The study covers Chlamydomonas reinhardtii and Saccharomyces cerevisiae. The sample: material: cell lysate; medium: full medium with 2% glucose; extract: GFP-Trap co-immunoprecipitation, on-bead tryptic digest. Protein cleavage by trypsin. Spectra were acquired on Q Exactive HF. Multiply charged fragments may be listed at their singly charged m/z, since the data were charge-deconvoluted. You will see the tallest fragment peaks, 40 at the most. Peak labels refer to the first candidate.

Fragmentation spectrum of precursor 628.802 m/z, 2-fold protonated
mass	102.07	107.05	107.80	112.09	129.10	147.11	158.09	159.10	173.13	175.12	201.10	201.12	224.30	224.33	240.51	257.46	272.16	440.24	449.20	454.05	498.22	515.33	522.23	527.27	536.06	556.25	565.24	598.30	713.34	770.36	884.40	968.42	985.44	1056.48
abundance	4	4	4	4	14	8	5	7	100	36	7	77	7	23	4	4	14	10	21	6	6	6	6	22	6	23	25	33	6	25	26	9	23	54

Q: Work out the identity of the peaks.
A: y1 = 175.12, y4 = 440.24, y5 = 527.27, y6 = 598.30, y7 = 713.34, y8 = 770.36, y9 = 884.40, y10 = 985.44, y11 = 1056.48, b2 = 201.12, b3 = 272.16, y1-NH3 = 158.09, y10-NH3 = 968.42, a2 = 173.13, R-NH3 immonium = 112.09

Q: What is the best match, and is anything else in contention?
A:
1) TVATNGDASGAHR (99%)